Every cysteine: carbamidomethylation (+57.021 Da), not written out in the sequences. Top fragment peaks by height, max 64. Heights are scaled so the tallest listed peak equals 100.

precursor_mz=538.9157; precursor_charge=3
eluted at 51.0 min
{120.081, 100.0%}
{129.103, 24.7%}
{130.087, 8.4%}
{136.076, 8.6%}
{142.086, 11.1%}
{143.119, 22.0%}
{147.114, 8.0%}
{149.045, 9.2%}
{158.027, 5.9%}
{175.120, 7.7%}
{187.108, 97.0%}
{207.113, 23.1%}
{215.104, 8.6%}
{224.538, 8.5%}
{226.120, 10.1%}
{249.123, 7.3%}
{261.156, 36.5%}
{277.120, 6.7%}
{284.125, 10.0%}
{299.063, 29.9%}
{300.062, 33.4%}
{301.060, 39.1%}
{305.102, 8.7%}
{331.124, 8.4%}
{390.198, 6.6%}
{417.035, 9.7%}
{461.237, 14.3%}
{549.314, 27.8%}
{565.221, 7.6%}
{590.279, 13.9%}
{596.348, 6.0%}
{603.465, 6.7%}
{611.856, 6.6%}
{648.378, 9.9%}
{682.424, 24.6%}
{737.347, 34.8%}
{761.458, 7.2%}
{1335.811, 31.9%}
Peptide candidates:
- DVSFTNDVFEAENK: confident, 99%
Formula: C70H103N17O27; Theoretical neutral mass: 1613.7209 Da; Precursor mass error: +2.7 ppm; Bond coverage: 7 of 13; Species: Sordaria macrospora; Neutral mass: 1613.725 Da
Peak identities:
y1	147.114
y2	261.156
y3	390.198
y4	461.237
y5	590.279
y6	737.347
b2	215.104
y1-H2O	129.103
y1-NH3	130.087
b3-H2O	284.125
a2	187.108
int(FT)	249.123
int(FE)	277.120
int(TND)	331.124
imm. F	120.081

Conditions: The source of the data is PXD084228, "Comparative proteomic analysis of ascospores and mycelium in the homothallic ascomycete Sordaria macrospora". Species sampled: Sordaria macrospora. Conditions of this sample: genotype: wild type; medium: SWG medium. Enzymatic digestion was performed using trypsin. Instrument = Q Exactive HF; fragmentation = HCD.